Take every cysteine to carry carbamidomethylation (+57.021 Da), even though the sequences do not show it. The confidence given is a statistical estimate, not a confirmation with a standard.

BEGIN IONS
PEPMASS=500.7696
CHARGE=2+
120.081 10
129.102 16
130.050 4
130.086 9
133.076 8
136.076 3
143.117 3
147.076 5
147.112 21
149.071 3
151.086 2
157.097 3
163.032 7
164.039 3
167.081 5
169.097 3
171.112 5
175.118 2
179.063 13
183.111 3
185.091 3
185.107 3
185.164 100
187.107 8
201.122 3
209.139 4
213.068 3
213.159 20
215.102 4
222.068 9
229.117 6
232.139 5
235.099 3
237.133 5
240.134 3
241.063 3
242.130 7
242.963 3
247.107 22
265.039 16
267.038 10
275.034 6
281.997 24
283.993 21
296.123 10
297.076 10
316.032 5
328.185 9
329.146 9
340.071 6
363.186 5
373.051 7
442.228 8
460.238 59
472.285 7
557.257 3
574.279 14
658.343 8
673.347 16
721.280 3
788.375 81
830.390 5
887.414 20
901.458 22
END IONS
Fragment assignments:
ion	m/z
y1	147.112
y4	460.238
y5	574.279
y6	673.347
y7	788.375
y8	901.458
b2	213.159
b3	328.185
y1-H2O	129.102
y1-NH3	130.086
y4-H2O	442.228
y5-NH3	557.257
a2	185.164
int. P(+15.99)A-CO	157.097
int. P(+15.99)A	185.091
int. DV-CO	187.107
int. LD-CO	201.122
int. DV	215.102
int. LD	229.117
int. DVN	329.146
Peptide matches:
- VLDVNP(+15.99)AEK (50%)
- other (50%)

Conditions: enzyme=trypsin. Tandem mass spectra were obtained on Q Exactive. Fragments with a clear isotope pattern were recalculated as singly charged ions.